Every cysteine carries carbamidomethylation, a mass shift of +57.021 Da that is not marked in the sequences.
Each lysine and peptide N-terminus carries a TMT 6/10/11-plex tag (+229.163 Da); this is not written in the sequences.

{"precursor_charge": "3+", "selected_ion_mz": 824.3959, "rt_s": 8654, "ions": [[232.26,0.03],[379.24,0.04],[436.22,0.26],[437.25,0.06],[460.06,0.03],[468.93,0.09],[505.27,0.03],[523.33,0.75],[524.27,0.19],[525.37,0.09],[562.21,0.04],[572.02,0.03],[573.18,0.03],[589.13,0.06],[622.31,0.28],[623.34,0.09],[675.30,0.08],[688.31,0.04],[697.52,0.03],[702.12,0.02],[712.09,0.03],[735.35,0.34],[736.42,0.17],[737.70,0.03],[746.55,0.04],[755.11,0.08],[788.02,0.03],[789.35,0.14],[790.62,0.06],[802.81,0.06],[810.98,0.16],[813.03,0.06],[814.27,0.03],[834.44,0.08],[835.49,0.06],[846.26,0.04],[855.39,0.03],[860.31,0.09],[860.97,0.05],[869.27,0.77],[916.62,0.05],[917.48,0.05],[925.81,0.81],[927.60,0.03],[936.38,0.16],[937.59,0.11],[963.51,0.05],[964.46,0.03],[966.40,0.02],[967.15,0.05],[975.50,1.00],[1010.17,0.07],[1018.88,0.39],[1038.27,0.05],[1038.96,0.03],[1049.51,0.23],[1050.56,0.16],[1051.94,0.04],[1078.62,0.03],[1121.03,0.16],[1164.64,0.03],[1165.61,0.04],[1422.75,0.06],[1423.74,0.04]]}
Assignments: 232.26 = y2+, 379.24 = y3+, 436.22 = y4+, 437.25 = y4+ isotope, 468.93 = b6++, 505.27 = y5-H2O+, 523.33 = y5+, 524.27 = y5+ isotope, 562.21 = b3+, 622.31 = y6+, 623.34 = y6+ isotope, 675.30 = b4+, 688.31 = b10-H2O++, 697.52 = b10++, 735.35 = y7+, 736.42 = y7+ isotope, 755.11 = b11++, 789.35 = b5+, 834.44 = y8+, 835.49 = y8+ isotope, 860.31 = b13-H2O++ or b13-NH3++, 869.27 = b13++, 925.81 = b14++, 936.38 = b6+, 963.51 = y9+, 964.46 = y9+ isotope, 1018.88 = b16++, 1049.51 = b7+, 1050.56 = b7+ isotope, 1078.62 = y10+, 1164.64 = b8+, 1422.75 = y13+, 1423.74 = y13+ isotope
Ranking:
- DGCLNFIDDNDEVLVSGFGR	99%
Modifications: only the fixed ones; Elemental formula: C103[13C]4H164N27[15N]O37S; Calculated monoisotopic mass: 2470.1637 Da; Termini: one end was not made by the enzyme; Order not fixed by the main ion series: D1-C3, D9-N10, G19-R20

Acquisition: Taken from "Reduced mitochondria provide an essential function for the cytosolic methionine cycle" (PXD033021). Organism of origin: Paratrimastix pyriformis. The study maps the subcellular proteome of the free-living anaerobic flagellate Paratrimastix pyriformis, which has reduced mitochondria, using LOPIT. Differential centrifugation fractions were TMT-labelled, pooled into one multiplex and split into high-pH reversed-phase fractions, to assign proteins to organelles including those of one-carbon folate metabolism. Protease for the digest: trypsin. MS instrument: Orbitrap Fusion | fragmentation: CID. Fragment masses are of low resolution, good to about 0.5 m/z.